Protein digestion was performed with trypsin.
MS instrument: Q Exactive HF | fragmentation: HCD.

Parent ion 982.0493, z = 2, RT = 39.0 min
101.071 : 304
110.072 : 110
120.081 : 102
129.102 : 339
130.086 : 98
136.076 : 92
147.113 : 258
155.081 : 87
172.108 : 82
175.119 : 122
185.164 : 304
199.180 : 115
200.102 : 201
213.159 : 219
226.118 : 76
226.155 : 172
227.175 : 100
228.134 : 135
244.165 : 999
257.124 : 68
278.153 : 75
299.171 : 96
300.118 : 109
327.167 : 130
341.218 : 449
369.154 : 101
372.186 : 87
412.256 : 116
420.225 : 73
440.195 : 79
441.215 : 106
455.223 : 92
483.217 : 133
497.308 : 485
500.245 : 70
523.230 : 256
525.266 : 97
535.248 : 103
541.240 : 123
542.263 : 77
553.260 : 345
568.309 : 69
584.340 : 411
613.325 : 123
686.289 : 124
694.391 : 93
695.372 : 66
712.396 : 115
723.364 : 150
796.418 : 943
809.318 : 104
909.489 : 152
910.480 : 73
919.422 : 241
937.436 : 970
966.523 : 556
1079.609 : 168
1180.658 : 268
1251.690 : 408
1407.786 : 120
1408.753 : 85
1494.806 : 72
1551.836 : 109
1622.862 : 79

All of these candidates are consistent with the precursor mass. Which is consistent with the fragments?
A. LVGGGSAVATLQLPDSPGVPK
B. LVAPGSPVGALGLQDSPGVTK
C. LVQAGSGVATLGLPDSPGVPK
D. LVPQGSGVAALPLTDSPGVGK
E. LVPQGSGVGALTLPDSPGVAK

Best fit: C
The b and y ion matches total 9 for A, 2 for B, 19 for C, 2 for D and 2 for E.

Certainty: 0.99
Annotation: 244.165: y2, 796.418: y8, 966.523: y10, 497.308: y5, 341.218: b3, 584.340: y6, 1251.690: y13, 553.260: int. PDSPGV, 129.102: y1-H2O, 101.071: imm Q, 185.164: a2, 1180.658: y12, 147.113: y1, 213.159: b2, 200.102: int. QA, 226.155: y2-H2O, 1079.609: y11, 909.489: y9, 228.134: int. VQ, 613.325: b7, 1407.786: y15, 412.256: b4, 712.396: b8, 300.118: int. PDS, 1551.836: y17, 130.086: y1-NH3, 299.171: int. VQA, 694.391: b8-H2O, 155.081: int. PG, 172.108: int. QA-CO, 1622.862: y18, 1494.806: y16, 257.124: int. QAG, 695.372: b8-NH3